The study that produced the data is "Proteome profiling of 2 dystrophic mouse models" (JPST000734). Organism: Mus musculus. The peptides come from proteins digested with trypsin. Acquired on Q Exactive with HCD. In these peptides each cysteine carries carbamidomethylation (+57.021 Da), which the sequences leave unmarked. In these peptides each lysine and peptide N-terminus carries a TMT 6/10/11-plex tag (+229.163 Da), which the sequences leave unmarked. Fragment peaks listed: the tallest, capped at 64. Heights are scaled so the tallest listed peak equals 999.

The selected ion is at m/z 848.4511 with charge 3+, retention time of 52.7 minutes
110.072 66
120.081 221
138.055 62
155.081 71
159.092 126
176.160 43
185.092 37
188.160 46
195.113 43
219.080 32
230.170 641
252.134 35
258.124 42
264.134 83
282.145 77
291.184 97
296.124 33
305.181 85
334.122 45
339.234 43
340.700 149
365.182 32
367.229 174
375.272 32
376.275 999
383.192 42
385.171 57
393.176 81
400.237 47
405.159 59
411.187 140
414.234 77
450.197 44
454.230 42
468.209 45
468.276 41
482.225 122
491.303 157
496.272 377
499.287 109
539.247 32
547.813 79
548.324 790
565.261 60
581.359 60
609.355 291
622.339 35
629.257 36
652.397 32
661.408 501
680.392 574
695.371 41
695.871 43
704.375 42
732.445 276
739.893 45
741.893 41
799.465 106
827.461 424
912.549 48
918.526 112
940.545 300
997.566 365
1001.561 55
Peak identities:
y1 +K 376.275
y2 +D 491.303
y3 +G 548.324
y4 +L 661.408
y5 +A 732.445
y6 +W 918.526
b1 +H 367.229
b2 +E 496.272
b3 +I 609.355
b3^2 305.181
b4 +A 680.392
b4^2 340.700
b5 +F 827.461
b5^2 414.234
b6 +L 940.545
b7 +G 997.566
b7^2 499.287
b8^2 +P 547.813
b11^2 +PSE 704.375
b12^2 +A 739.893
y7-CH4SO 1001.561
b11-H2O^2 695.371
a1 339.234
a2 468.276
a3 581.359
a4 652.397
a5 799.465
a6 912.549
internal GP 155.081
internal PS 185.092
internal PP 195.113
internal AM[Oxidation] 219.080
internal GPP 252.134
internal WA 258.124
internal PPS-H2O 264.134
internal PPS 282.145
internal M[Oxidation]W 334.122
internal PSEA 385.171
internal AM[Oxidation]W 405.159
internal PPSE 411.187
internal PPSEA 482.225
internal PPSEAM[Oxidation] 629.257
Imm-H 110.072
Imm-F 120.081
Imm-W 159.092
cleaved tag 230.170
b11-H2O^2 M+1 695.871
Peptide: HEIAFLGPPSEAM[Oxidation]WALGDK
Assignment confidence: 0.99
Modified residues: oxidation on M13; Calculated monoisotopic mass: 2542.3296 Da; Error: +0.7 ppm; Explained intensity: 91%; Organism: Mus musculus; Precursor neutral mass: 2542.331 Da